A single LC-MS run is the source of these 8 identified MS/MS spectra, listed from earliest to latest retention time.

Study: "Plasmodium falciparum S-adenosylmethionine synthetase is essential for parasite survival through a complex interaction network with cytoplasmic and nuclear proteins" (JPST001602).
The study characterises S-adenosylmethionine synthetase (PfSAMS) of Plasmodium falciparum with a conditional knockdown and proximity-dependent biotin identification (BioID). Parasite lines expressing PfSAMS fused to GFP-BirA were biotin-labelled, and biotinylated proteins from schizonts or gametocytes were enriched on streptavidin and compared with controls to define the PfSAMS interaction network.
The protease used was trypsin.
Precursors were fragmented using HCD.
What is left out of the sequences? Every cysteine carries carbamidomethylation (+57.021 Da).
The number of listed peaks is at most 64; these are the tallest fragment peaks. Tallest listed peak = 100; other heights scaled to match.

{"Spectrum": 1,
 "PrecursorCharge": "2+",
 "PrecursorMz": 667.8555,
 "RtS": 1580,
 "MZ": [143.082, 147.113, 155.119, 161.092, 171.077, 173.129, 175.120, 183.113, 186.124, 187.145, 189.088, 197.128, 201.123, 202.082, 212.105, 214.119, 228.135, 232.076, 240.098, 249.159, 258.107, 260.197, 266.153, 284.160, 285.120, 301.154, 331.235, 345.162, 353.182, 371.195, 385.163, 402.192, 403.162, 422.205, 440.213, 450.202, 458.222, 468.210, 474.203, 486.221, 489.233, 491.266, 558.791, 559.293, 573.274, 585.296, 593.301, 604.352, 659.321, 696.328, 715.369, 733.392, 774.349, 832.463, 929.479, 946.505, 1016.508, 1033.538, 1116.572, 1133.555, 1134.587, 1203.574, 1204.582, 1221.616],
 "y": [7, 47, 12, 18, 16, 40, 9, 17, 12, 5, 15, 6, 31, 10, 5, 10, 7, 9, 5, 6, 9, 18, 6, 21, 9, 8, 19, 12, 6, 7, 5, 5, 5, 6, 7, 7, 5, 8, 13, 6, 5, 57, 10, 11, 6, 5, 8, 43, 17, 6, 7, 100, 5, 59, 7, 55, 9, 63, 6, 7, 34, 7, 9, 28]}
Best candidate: LSTSNVEICAIK
Match confidence: 99%
What each peak is:
- y1, 147.113
- internal ST-CO, 161.092
- internal ST-H2O, 171.077
- a2, 173.129
- b2-H2O, 183.113
- internal NV-CO, 186.124
- internal ST, 189.088
- b2, 201.123
- internal SN, 202.082
- internal NV, 214.119
- internal CA, 232.076
- y2, 260.197
- b3-H2O, 284.160
- internal SNV, 301.154
- y3, 331.235
- internal ICA, 345.162
- b4-H2O, 371.195
- internal EICA, 474.203
- b5-NH3, 486.221
- y4, 491.266
- y10-H2O^2, 558.791
- y10-H2O^2 iso1, 559.293
- y5, 604.352
- y6, 733.392
- y7, 832.463
- y8-NH3, 929.479
- y8, 946.505
- y9-NH3, 1016.508
- y9, 1033.538
- y10-H2O, 1116.572
- y10, 1134.587
- y11-NH3, 1204.582
- y11, 1221.616

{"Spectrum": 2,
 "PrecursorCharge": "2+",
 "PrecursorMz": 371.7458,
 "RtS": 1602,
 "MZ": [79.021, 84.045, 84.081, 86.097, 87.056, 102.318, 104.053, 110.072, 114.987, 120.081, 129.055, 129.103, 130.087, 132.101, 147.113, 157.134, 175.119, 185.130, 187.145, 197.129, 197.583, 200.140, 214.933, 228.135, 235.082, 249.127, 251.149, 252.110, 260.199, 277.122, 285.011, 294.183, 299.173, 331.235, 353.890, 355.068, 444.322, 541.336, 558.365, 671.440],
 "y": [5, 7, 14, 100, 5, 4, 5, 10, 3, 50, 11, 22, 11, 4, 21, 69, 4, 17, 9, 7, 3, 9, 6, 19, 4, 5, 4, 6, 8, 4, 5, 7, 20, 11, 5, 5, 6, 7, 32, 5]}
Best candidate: ALNLALK
Match confidence: 99%
What each peak is:
- immonium K-NH3, 84.081
- immonium L/I, 86.097
- immonium N, 87.056
- y1-H2O, 129.103
- y1-NH3, 130.087
- y1, 147.113
- a2, 157.134
- b2, 185.130
- internal LN-CO, 200.140
- internal LN, 228.135
- y2, 260.199
- b3, 299.173
- y3, 331.235
- y4, 444.322
- y5-NH3, 541.336
- y5, 558.365
- y6, 671.440

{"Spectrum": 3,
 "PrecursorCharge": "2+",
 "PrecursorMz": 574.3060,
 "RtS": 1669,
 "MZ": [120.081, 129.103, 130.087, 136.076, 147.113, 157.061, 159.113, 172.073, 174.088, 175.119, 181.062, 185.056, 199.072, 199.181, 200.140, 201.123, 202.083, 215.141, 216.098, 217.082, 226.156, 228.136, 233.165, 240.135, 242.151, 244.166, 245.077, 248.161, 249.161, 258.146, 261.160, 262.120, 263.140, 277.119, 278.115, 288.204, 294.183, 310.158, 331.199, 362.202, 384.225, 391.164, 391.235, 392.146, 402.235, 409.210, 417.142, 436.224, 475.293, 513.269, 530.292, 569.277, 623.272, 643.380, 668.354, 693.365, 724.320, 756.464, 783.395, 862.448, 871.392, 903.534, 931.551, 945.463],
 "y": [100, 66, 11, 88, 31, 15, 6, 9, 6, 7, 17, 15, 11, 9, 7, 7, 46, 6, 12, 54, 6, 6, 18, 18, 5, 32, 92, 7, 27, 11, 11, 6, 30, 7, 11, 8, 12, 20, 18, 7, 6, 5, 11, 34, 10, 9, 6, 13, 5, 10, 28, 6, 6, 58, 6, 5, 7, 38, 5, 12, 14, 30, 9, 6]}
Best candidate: DEFLIQASPK
Match confidence: 99%
What each peak is:
- immonium F, 120.081
- y1-H2O, 129.103
- y1-NH3, 130.087
- y1, 147.113
- a2, 217.082
- y2-H2O, 226.156
- internal FL-CO, 233.165
- internal IQ, 242.151
- y2, 244.166
- b2, 245.077
- internal FL, 261.160
- internal EF, 277.119
- y3, 331.199
- y4-H2O, 384.225
- b3, 392.146
- y4, 402.235
- y5-NH3, 513.269
- y5, 530.292
- y6, 643.380
- y7, 756.464
- y8, 903.534

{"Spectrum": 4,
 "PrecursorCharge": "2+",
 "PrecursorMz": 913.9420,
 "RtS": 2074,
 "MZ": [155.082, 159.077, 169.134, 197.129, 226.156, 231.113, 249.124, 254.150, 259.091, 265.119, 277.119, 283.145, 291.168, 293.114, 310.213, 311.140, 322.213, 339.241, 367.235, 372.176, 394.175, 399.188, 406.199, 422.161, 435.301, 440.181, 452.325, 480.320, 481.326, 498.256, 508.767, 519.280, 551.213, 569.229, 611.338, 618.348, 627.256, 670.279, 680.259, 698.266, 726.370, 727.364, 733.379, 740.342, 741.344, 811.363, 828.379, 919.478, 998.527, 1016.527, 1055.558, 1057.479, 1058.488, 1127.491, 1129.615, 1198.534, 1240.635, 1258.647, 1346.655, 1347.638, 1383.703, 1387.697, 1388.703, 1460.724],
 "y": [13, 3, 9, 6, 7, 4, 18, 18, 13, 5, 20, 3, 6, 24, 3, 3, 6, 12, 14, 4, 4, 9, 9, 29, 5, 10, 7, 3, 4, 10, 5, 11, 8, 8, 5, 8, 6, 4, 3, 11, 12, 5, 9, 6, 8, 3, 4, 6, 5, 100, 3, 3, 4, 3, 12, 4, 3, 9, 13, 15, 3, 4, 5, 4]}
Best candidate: EFYEEIPSVDVIDGSK
Match confidence: 99%
What each peak is:
- a2, 249.124
- internal YE-CO, 265.119
- b2, 277.119
- internal FY-CO, 283.145
- y3, 291.168
- internal YE, 293.114
- internal FY, 311.140
- internal EEI, 372.176
- internal PSVD, 399.188
- y4, 406.199
- b3, 440.181
- internal PSVDV, 498.256
- y10^2, 508.767
- y5, 519.280
- b4-H2O, 551.213
- b4, 569.229
- y6, 618.348
- a5, 670.279
- b5-H2O, 680.259
- b5, 698.266
- y7, 733.379
- b6, 811.363
- y9, 919.478
- y10-H2O, 998.527
- y10, 1016.527
- y11, 1129.615
- y12-H2O, 1240.635
- y12, 1258.647
- y13, 1387.697
- y13 iso1, 1388.703

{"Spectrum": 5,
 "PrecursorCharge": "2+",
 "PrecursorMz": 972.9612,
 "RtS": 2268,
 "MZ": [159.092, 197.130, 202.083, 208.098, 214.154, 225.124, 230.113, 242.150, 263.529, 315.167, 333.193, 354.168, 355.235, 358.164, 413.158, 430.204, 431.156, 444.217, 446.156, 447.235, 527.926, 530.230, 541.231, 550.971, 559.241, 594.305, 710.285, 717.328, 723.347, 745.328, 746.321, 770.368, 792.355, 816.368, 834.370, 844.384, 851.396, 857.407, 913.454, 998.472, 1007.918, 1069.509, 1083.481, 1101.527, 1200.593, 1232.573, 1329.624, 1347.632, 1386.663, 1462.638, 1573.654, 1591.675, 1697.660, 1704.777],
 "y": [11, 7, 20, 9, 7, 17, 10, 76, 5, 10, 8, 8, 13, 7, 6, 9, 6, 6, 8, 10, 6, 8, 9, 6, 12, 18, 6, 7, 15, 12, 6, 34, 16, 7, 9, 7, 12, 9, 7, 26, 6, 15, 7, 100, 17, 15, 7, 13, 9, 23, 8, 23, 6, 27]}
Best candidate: SNIDEWVPFSPEYAYK
Match confidence: 90%
What each peak is:
- immonium W, 159.092
- b2, 202.083
- b3, 315.167
- internal IDE, 358.164
- internal DEW, 431.156
- internal DEWV, 530.230
- b5-H2O, 541.231
- b5, 559.241
- b6, 745.328
- y6, 770.368
- b7, 844.384
- y7, 857.407
- y9, 1101.527
- y10, 1200.593
- y11, 1386.663
Probably co-isolated: LQLEDDYAFQEFNWK, 2+, precursor 973.46. Ions: b2 242.150, y2 333.193, b3 355.235, y3 447.235, y4 594.305, y5 723.347, y7 998.472, y8 1069.509, y9 1232.573, y11 1462.638, y12 1591.675

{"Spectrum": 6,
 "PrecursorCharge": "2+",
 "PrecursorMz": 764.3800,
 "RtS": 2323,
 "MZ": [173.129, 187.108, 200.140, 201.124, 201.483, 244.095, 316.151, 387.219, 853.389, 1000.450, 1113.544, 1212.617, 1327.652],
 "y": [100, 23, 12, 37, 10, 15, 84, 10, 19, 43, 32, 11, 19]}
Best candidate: SLDVLFNYNEWK
Match confidence: 90%
What each peak is:
- a2, 173.129
- b2, 201.124
- internal NE, 244.095
- b3, 316.151
- y6, 853.389
- y7, 1000.450
- y8, 1113.544
- y9, 1212.617
- y10, 1327.652

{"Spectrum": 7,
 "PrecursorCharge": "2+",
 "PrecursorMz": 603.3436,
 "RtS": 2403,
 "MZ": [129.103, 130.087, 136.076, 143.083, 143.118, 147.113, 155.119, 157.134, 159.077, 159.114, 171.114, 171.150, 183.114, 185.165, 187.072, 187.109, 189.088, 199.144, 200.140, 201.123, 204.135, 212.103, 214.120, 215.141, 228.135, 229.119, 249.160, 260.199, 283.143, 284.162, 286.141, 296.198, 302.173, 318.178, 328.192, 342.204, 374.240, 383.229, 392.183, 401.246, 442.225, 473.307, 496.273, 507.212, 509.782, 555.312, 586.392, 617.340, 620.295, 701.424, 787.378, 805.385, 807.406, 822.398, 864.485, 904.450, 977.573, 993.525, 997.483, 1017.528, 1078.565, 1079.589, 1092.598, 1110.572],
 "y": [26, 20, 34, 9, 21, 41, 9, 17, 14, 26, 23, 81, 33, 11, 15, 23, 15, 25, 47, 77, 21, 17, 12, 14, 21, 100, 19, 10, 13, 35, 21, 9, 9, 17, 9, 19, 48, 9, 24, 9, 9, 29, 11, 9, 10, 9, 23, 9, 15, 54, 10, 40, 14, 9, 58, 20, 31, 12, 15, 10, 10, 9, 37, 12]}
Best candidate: IDLYDLVNIK
Match confidence: 99%
What each peak is:
- y1-H2O, 129.103
- y1-NH3, 130.087
- immonium Y, 136.076
- y1, 147.113
- internal NI-CO, 200.140
- a2, 201.123
- internal VN, 214.120
- internal NI, 228.135
- b2, 229.119
- y2, 260.199
- b3, 342.204
- y3, 374.240
- internal DLY, 392.183
- y4, 473.307
- internal DLYD, 507.212
- y5, 586.392
- b5, 620.295
- y6, 701.424
- y7, 864.485
- y8, 977.573
- y9, 1092.598

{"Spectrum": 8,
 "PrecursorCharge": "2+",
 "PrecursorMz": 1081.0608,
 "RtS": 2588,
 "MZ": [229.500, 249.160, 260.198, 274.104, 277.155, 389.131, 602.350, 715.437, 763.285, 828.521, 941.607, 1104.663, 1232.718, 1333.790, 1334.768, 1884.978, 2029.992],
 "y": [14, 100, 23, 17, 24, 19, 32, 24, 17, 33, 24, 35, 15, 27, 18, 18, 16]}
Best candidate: YISGEDYTQYLLLNEVLK
Match confidence: 99%
What each peak is:
- a2, 249.160
- y2, 260.198
- internal SGE, 274.104
- b2, 277.155
- internal SGED, 389.131
- y5, 602.350
- y6, 715.437
- y7, 828.521
- y8, 941.607
- y9, 1104.663
- y10, 1232.718
- y11, 1333.790
- y16, 1884.978